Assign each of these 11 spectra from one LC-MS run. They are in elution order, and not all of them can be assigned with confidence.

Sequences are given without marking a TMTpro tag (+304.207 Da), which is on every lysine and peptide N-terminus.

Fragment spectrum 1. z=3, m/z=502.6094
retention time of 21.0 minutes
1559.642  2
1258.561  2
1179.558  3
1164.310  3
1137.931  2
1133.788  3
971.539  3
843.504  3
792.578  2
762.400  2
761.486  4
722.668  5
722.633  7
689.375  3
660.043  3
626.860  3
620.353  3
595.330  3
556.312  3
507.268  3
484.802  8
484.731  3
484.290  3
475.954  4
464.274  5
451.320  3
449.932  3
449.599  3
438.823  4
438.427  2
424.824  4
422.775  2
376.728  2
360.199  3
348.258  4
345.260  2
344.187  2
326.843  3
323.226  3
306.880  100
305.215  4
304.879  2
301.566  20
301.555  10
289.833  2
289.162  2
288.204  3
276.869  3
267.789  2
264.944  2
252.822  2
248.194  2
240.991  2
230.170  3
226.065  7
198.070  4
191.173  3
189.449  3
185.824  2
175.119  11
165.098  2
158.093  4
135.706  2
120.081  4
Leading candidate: RRTS(ph)LFANR as its M+1 isotope 70% or RRT(ph)SLFANR as its M+1 isotope 15%
The site of the modification is ambiguous.
Peak labels (first sequence): 175.119 [y1], 289.162 [y2], 360.199 [y3], 507.268 [y4], 620.353 [y5], 158.093 [y1-NH3], 689.375 [y6-H3PO4], 120.081 [immonium F], 305.215 [intact tag]

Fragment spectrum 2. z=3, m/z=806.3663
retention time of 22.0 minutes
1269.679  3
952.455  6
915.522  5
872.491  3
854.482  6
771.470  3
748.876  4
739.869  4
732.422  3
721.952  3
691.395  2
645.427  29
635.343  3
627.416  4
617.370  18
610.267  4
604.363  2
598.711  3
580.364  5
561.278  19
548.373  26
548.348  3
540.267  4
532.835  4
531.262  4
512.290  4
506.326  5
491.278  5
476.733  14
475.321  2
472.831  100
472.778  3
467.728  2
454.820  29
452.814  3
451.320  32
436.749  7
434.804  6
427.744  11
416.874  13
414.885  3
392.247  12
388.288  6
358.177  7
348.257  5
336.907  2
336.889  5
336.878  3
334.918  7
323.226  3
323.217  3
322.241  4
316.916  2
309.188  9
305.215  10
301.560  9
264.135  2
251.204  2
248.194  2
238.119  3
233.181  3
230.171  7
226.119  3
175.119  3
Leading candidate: SRS(ph)PGT(ph)PAGEGSGS(ph)PPK 90% or SRS(ph)PGT(ph)PAGEGS(ph)GSPPK 5%
The site of the modification is ambiguous.
Elemental formula: C80[13C]14H158N23[15N]4O40P3 | Calculated monoisotopic mass: 2416.0723 Da | Bond coverage: 6 of 16
Peak labels (first sequence): 451.320 [y1], 548.373 [y2], 645.427 [y3], 323.217 [y3(2+)], 392.247 [b1], 548.348 [b2], 358.177 [b3(2+)], 627.416 [y3-H2O], 771.470 [y5-H3PO4], 915.522 [y7-H3PO4], 1269.679 [y11-H3PO4], 635.343 [y11-H3PO4(2+)], 617.370 [b3-H3PO4], 309.188 [b3-H3PO4(2+)], 952.455 [b6-H3PO4], 476.733 [b6-H3PO4(2+)], 226.119 [internal PAG], 305.215 [intact tag]

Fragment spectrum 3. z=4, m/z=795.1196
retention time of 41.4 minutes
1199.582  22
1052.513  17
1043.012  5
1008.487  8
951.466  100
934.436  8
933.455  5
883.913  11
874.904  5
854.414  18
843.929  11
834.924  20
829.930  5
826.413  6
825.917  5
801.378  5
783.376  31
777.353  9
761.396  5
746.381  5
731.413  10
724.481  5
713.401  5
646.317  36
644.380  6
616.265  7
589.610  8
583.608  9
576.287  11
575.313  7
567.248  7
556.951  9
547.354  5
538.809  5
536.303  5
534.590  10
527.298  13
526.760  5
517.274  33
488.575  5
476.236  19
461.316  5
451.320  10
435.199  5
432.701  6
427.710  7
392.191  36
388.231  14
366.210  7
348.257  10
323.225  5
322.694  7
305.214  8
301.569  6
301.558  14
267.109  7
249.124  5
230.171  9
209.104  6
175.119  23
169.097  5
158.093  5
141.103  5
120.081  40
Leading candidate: RNS(ph)SPRS(ph)PTNSSEIFTPAHEENVR as its M+1 isotope 45% or RNSS(ph)PRS(ph)PTNSSEIFTPAHEENVR as its M+1 isotope 20% or RNS(ph)SPRSPTNS(ph)SEIFTPAHEENVR as its M+1 isotope 5% or RNS(ph)SPRSPT(ph)NSSEIFTPAHEENVR as its M+1 isotope 5%
The site of the modification is ambiguous.
Peak labels (first sequence): 175.119 [y1], 388.231 [y3], 517.274 [y4], 646.317 [y5], 783.376 [y6], 392.191 [y6(2+)], 854.414 [y7], 427.710 [y7(2+)], 951.466 [y8], 476.236 [y8(2+)], 1052.513 [y9], 526.760 [y9(2+)], 1199.582 [y10], 461.316 [b1], 158.093 [y1-NH3], 933.455 [y8-H2O], 934.436 [y8-NH3], 644.380 [b3-H3PO4], 322.694 [b3-H3PO4(2+)], 731.413 [b4-H3PO4], 366.210 [b4-H3PO4(2+)], 576.287 [b7-H3PO4(2+)], 616.265 [b7-H2O(2+)], 883.913 [b13-H3PO4(2+)], 141.103 [internal PA-CO], 169.097 [internal PA], 209.104 [internal AH], 249.124 [internal FT], 267.109 [internal HE], 435.199 [internal PAHE], 120.081 [immonium F], 305.214 [intact tag]

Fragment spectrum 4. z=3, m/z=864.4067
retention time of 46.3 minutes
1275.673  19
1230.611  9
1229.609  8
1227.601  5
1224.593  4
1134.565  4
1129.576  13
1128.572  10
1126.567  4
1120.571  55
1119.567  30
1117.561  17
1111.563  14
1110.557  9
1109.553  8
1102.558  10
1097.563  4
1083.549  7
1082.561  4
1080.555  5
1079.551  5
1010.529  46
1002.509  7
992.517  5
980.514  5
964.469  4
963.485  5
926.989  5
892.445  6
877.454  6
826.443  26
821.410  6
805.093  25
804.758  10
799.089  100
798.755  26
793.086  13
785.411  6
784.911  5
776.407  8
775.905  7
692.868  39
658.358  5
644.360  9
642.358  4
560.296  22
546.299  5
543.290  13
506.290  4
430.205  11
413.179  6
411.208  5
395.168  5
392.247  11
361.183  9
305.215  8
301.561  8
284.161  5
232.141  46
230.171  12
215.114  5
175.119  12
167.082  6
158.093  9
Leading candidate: SGGGSGGGAARPVS(ph)PSPSVLS(ph)EGR as its M+1 isotope 99%
Elemental formula: C94[13C]7H171N31[15N]2O42P2 | Calculated monoisotopic mass: 2589.1910 Da | Bond coverage: 10 of 23
Peak labels: 175.119 [y1], 232.141 [y2], 361.183 [y3], 392.247 [b1], 506.290 [b3], 821.410 [b8], 892.445 [b9], 963.485 [b10], 560.296 [b11(2+)], 658.358 [b13(2+)], 158.093 [y1-NH3], 215.114 [y2-NH3], 430.205 [y4-H3PO4], 543.290 [y5-H3PO4], 642.358 [y6-H3PO4], 826.443 [y8-H3PO4], 1010.529 [y10-H3PO4], 1102.558 [b11-NH3], 692.868 [b14-H3PO4(2+)], 784.911 [b16-H3PO4(2+)], 284.161 [internal PSV], 305.215 [intact tag], 785.411 [b16-H3PO4(2+)+i]

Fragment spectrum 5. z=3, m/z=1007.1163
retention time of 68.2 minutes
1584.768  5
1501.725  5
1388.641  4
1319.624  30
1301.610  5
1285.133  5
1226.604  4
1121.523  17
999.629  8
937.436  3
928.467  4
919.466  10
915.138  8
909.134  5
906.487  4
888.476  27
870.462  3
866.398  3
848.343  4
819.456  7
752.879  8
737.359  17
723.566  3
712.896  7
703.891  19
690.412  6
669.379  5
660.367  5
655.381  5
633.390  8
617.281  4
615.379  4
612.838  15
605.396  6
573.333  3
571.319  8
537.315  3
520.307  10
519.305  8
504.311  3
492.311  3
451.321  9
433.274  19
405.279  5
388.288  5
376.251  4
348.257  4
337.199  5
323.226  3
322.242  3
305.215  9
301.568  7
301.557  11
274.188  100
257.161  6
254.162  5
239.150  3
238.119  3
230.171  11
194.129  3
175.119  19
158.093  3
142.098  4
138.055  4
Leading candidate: QSLGES(ph)PRT(ph)LS(ph)PTPSAEGYQDVR 70%
Peak labels: 175.119 [y1], 274.188 [y2], 737.359 [y6], 866.398 [y7], 937.436 [y8], 1121.523 [y10], 1319.624 [y12], 433.274 [b1], 520.307 [b2], 633.390 [b3], 690.412 [b4], 819.456 [b5], 158.093 [y1-NH3], 257.161 [y2-NH3], 1301.610 [y12-H2O], 1388.641 [y13-H3PO4], 1501.725 [y14-H3PO4], 615.379 [b3-H2O], 888.476 [b6-H3PO4], 571.319 [b8-H3PO4(2+)], 405.279 [a1], 492.311 [a2], 605.396 [a3], 254.162 [internal PR], 305.215 [intact tag]

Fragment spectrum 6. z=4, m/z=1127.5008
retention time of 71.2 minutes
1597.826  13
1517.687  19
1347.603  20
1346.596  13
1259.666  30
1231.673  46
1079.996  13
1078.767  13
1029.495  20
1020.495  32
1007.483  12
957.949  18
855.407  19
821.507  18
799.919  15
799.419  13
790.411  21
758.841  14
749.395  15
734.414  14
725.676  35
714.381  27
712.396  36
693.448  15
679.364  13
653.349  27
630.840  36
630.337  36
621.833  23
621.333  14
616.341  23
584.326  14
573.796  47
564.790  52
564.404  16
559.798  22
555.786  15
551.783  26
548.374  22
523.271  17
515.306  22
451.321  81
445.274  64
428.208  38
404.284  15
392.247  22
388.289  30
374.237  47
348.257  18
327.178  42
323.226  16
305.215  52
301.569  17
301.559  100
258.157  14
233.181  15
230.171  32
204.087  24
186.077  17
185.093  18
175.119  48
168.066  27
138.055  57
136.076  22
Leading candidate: SRGEHSSTLPAST(ph)PSYTSGTSPTSLSSLEEDSDSS(ph)PSRR as its M+2 isotope 35% or SRGEHSSTLPAST(ph)PSYTSGTS(ph)PTSLSSLEEDSDSSPSRR as its M+2 isotope 10% or SRGEHSSTLPAST(ph)PSYTSGTSPTSLSSLEEDS(ph)DSSPSRR as its M+2 isotope 5%
The site of the modification is ambiguous.
Peak labels (first sequence): 175.119 [y1], 515.306 [y4], 258.157 [y4(2+)], 392.247 [b1], 734.414 [b4], 523.271 [b7(2+)], 573.796 [b8(2+)], 1259.666 [b9], 630.337 [b9(2+)], 714.381 [b11(2+)], 584.326 [y5-H3PO4], 564.790 [b8-H2O(2+)], 621.333 [b9-H2O(2+)], 1597.826 [b13-H3PO4], 799.419 [b13-H3PO4(2+)], 1231.673 [a9], 136.076 [immonium Y], 305.215 [intact tag], 621.833 [b9-H2O(2+)+i], 630.840 [b9(2+)+i], 799.919 [b13-H3PO4(2+)+i]

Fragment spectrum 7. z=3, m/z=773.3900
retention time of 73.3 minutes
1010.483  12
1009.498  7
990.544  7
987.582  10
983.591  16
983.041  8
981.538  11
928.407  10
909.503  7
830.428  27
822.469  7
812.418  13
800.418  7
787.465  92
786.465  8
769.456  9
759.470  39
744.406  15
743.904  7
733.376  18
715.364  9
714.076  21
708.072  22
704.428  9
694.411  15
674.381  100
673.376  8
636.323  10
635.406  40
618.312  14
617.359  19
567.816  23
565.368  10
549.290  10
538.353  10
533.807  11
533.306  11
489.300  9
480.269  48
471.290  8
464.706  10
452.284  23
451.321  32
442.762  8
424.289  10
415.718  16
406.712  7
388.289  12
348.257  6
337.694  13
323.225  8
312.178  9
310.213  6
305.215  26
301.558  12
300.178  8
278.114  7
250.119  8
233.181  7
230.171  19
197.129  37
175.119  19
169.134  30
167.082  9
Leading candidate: FLEQSRS(ph)PSVS(ph)PSK as its M+1 isotope 85% or FLEQSRS(ph)PS(ph)VSPSK as its M+1 isotope 5%
The site of the modification is ambiguous.
Elemental formula: C83[13C]14H161N21[15N]4O35P2 | Calculated monoisotopic mass: 2316.1413 Da | Bond coverage: 9 of 13
Peak labels (first sequence): 451.321 [y1], 538.353 [y2], 635.406 [y3], 452.284 [b1], 565.368 [b2], 694.411 [b3], 822.469 [b4], 909.503 [b5], 533.306 [b6(2+)], 704.428 [y4-H3PO4], 987.582 [y7-H3PO4], 567.816 [b7-H3PO4(2+)], 424.289 [a1], 305.215 [intact tag], 533.807 [b6(2+)+i]

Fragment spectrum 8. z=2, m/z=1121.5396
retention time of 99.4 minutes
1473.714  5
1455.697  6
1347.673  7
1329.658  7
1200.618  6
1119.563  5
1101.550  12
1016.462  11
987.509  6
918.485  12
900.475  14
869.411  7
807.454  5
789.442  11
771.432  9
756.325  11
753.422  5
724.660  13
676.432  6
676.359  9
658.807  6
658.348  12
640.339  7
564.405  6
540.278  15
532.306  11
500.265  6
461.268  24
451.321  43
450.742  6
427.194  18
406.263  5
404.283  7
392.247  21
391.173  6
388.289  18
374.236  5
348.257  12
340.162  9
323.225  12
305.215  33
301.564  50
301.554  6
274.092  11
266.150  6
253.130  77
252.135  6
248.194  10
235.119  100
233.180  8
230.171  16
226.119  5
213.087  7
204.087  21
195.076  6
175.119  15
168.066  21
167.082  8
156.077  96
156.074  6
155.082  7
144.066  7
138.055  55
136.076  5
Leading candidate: SS(ph)AGSLESNVEGSIISSPH 75% or S(ph)SAGSLESNVEGSIISSPH 25%
The site of the modification is ambiguous.
Peak labels (first sequence): 156.077 [y1], 253.130 [y2], 340.162 [y3], 427.194 [y4], 540.278 [y5], 392.247 [b1], 1016.462 [b7], 235.119 [y2-H2O], 461.268 [b2-H3PO4], 532.306 [b3-H3PO4], 676.359 [b5-H3PO4], 756.325 [b5-H2O], 789.442 [b6-H3PO4], 869.411 [b6-H2O], 918.485 [b7-H3PO4], 1119.563 [b9-H3PO4], 1347.673 [b11-H3PO4], 305.215 [intact tag]

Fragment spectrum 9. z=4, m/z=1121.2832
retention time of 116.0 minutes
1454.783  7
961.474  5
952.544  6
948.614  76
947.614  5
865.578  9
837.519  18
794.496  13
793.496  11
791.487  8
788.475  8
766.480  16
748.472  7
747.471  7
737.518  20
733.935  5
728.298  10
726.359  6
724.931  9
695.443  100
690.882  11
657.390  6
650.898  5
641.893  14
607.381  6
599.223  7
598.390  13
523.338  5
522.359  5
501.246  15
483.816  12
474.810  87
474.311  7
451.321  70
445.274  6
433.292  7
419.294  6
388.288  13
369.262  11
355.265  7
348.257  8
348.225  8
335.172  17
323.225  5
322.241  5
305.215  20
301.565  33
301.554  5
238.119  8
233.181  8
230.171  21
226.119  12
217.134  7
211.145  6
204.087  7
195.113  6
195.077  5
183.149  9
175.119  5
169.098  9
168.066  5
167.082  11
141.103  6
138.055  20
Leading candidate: none found

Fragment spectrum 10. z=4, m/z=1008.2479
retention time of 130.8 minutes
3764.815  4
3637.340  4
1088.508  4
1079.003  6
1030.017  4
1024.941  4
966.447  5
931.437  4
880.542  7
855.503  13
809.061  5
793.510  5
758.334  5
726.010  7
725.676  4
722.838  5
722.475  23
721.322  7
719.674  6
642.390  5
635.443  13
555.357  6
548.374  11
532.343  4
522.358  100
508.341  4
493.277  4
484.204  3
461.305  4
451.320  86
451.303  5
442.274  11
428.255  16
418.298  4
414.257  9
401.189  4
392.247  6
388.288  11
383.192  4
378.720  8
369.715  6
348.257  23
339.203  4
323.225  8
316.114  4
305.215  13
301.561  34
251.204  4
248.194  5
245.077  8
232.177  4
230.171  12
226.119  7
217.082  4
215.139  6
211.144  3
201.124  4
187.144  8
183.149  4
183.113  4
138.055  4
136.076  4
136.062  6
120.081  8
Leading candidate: HLSNVSS(ph)TGSIDM(ox)VDS(ph)PQLATLADEVSASLAK as its M+2 isotope 20% or HLSNVSSTGS(ph)IDM(ox)VDS(ph)PQLATLADEVSASLAK as its M+2 isotope 15% or HLSNVSSTGSIDM(ox)VDS(ph)PQLAT(ph)LADEVSASLAK as its M+2 isotope 15% or HLSNVSST(ph)GSIDM(ox)VDS(ph)PQLATLADEVSASLAK as its M+2 isotope 10%
The site of the modification is ambiguous.
Peak labels (first sequence): 451.320 [y1], 522.358 [y2], 635.443 [y3], 722.475 [y4], 793.510 [y5], 880.542 [y6], 442.274 [b1], 555.357 [b2], 642.390 [b3], 378.720 [b4(2+)], 855.503 [b5], 428.255 [b5(2+)], 369.715 [b4-H2O(2+)], 183.113 [internal LS-H2O], 187.144 [internal TL-CO], 201.124 [internal LS], 215.139 [internal TL], 217.082 [internal DE-CO], 226.119 [internal PQ], 245.077 [internal DE], 316.114 [internal ADE], 339.203 [internal PQL], 305.215 [intact tag]

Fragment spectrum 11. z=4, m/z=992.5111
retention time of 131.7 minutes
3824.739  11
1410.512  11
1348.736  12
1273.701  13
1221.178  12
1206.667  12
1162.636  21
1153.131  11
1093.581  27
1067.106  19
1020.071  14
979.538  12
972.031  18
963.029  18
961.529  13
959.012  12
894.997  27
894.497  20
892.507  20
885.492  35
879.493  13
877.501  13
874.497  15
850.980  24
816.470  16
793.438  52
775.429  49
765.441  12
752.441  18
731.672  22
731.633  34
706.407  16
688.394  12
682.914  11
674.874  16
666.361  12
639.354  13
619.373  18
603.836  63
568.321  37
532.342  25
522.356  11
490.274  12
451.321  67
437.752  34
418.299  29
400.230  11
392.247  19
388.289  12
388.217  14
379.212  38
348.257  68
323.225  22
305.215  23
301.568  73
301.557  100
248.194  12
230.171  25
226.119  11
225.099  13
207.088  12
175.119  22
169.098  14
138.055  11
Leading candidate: LNSSSVSNLAAVGDLLHSS(ph)QAS(ph)LTAALGLRPAPAGR as its M+1 isotope 35% or LNSSSVSNLAAVGDLLHS(ph)SQAS(ph)LTAALGLRPAPAGR as its M+1 isotope 25% or LNSSSVSNLAAVGDLLHSS(ph)QASLT(ph)AALGLRPAPAGR as its M+1 isotope 20% or LNSSSVSNLAAVGDLLHS(ph)SQASLT(ph)AALGLRPAPAGR as its M+1 isotope 10%
The site of the modification is ambiguous.
Peak labels (first sequence): 175.119 [y1], 400.230 [y4], 568.321 [y6], 418.299 [b1], 532.342 [b2], 619.373 [b3], 706.407 [b4], 793.438 [b5], 892.507 [b6], 979.538 [b7], 1093.581 [b8], 1206.667 [b9], 1348.736 [b11], 877.501 [y9-NH3], 752.441 [y16-H3PO4(2+)], 816.470 [y17-H3PO4(2+)], 688.394 [b4-H2O], 775.429 [b5-H2O], 874.497 [b6-H2O], 961.529 [b7-H2O], 765.441 [a5], 226.119 [internal PAG], 305.215 [intact tag]

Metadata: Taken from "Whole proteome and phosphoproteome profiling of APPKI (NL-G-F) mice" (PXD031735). Species: Mus musculus. The sample: material: brain. The proteins underwent trypsin digestion. Setup: Q Exactive HF, HCD.